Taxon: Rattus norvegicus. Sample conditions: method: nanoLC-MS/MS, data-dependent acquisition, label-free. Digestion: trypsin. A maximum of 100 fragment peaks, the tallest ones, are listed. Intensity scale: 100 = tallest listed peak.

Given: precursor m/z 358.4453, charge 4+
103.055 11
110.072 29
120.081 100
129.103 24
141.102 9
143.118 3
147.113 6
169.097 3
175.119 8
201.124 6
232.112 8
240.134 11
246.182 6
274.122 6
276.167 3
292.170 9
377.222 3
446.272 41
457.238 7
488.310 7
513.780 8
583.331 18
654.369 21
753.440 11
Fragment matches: 175.12: y1 | 276.17: y2 | 446.27: y4 | 583.33: y5 | 292.17: y5 2+ | 654.37: y6 | 753.44: y7 | 377.22: y7 2+ | 457.24: y8 2+ | 513.78: y9 2+ | 274.12: internal LC(+57.02) | 110.07: H immonium | 120.08: F immonium
Sequence: FEKLC(+57.02)VAHGITR
Estimated confidence: near certain
Next best: none close
Precursor error: +1.5 ppm
Explained intensity: 74%
Backbone bonds with an ion: 8 of 11
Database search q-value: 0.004
Taxon: Rattus norvegicus